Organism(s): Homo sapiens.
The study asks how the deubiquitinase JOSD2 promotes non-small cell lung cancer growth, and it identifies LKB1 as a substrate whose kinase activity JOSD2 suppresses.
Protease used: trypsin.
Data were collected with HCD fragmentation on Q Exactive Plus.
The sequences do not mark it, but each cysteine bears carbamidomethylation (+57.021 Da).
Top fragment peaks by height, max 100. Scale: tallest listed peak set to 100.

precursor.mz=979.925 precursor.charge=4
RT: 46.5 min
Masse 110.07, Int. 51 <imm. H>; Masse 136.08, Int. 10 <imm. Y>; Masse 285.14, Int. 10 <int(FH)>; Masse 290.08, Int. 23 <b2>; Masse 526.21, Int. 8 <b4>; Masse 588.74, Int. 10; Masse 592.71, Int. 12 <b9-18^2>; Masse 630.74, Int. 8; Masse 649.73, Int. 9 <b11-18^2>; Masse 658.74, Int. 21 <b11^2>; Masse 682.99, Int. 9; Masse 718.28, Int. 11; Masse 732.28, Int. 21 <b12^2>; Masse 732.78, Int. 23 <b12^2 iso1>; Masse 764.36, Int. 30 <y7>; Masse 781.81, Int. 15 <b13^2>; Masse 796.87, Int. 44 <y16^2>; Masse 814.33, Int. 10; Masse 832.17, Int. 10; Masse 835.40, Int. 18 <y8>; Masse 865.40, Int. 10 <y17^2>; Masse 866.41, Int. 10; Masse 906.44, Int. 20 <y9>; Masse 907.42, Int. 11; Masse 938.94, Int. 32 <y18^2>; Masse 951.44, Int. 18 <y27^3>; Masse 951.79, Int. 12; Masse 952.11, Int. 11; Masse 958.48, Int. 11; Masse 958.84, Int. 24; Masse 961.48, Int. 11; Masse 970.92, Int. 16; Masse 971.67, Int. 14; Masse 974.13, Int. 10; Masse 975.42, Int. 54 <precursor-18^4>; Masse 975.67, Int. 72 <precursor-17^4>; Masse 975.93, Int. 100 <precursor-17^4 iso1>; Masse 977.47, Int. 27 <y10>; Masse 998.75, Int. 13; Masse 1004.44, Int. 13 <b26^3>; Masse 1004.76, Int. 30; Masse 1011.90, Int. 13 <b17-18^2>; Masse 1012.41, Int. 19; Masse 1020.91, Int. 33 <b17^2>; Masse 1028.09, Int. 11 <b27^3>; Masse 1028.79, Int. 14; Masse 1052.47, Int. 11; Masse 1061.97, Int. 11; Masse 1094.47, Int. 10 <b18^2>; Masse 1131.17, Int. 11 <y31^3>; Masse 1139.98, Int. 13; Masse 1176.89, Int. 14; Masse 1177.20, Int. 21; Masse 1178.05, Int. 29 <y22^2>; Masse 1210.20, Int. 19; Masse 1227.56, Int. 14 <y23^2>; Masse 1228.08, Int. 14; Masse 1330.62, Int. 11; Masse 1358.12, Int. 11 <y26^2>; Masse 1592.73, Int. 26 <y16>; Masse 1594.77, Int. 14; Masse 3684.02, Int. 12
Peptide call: ECVHSYCEHGGFVTYVDFHPSGTCIAAAGMDNTVK 90%
Modifications: only the fixed ones
Formula: C168H246N46O55S4
Calculated mass: 3915.6750 Da
Share of listed intensity explained: 66%
Backbone bonds with an ion: 14 of 34
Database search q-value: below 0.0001
Protein: POC1 centriolar protein homolog A (POC1A, Q8NBT0)
Location: 178-212
Stretches of unproven order: E1-C2, V3-H4, S5-E8, T14-D17, P20-I25, G29-K35